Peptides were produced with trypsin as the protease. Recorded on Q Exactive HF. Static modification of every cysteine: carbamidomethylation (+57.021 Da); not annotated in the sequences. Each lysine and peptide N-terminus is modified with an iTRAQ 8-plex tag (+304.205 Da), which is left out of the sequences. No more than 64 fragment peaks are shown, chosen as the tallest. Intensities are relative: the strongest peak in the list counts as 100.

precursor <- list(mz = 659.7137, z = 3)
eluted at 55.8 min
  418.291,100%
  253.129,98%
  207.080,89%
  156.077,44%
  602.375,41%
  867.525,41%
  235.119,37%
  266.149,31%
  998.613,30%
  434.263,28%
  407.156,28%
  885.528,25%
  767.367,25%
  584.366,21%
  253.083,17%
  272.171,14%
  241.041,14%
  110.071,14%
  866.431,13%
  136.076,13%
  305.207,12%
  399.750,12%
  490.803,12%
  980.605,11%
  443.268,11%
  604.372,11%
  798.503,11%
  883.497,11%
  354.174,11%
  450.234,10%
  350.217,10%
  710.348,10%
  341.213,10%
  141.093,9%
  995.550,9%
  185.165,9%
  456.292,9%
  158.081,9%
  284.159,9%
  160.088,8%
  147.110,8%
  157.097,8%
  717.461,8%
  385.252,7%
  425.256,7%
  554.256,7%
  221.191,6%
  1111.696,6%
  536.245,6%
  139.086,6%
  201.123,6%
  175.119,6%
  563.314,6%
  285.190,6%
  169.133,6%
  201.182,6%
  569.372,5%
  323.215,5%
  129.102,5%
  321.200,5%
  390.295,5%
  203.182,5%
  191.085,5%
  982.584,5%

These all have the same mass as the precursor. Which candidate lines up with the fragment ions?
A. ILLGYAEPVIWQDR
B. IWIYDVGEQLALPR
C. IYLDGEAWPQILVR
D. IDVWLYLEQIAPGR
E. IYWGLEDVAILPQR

B. Totals of matched b and y ions: 2 for A, 12 for B, 4 for C, 3 for D and 2 for E.

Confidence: 0.90
Annotation:
136.076 imm Y
175.119 y1
272.171 y2
285.190 y5²⁺
385.252 y3
390.295 a1
418.291 b1
456.292 y4
569.372 y5
604.372 b2
717.461 b3
883.497 y8
982.584 y9
995.550 b5